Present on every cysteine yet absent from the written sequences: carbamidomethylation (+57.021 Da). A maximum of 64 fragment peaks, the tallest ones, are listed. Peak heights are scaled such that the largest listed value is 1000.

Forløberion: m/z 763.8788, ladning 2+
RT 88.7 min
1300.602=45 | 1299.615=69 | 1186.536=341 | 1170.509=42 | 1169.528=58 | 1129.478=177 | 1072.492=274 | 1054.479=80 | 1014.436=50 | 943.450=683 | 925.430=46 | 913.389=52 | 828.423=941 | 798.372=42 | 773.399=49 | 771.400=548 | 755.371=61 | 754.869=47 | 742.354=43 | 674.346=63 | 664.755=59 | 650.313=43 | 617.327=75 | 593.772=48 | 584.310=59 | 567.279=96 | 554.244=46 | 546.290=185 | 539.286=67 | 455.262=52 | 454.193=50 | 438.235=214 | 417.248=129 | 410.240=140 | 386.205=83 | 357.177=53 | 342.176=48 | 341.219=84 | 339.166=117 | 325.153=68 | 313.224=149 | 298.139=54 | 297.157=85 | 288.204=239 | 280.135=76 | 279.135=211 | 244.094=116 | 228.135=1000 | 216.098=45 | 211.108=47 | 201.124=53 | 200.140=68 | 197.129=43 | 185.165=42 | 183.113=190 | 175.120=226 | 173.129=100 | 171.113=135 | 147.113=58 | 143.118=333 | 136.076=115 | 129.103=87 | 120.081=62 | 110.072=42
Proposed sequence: AGVLNEN(+0.98)GPGAEELR
Posterior probability: 0.99
Molecular formula: C63H103N19O25 | Monoisotopic mass: 1525.7373 Da | Mass error: +3.8 ppm | Backbone bonds with an ion: 12 of 14 | Protein: 17-beta-hydroxysteroid dehydrogenase type 2 (HSD17B2, P37059) | Position in protein: 111-125 | Organism: Homo sapiens | Order taken from the database: A1-V3
Peak annotations: 175.120 -> y1; 200.140 -> a3; 216.098 -> internal-NE-CO; 228.135 -> b3; 244.094 -> internal-NE; 288.204 -> y2; 313.224 -> a4; 339.166 -> internal-LNE-H2O; 341.219 -> b4; 357.177 -> internal-LNE; 386.205 -> y7(2+); 417.248 -> y3; 438.235 -> b5-NH3; 455.262 -> b5; 546.290 -> y4; 567.279 -> b6-NH3; 584.310 -> b6; 593.772 -> y11(2+); 617.327 -> y5; 650.313 -> y12(2+); 674.346 -> y6; 754.869 -> parent-H2O(2+); 755.371 -> parent-NH3(2+); 771.400 -> y7; 828.423 -> y8; 943.450 -> y9; 1054.479 -> y10-H2O; 1072.492 -> y10; 1186.536 -> y11; 1299.615 -> y12

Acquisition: Material from Homo sapiens was analysed. Experimental condition: method: Q Exactive, LC-MS/MS. The data were collected using HCD fragmentation.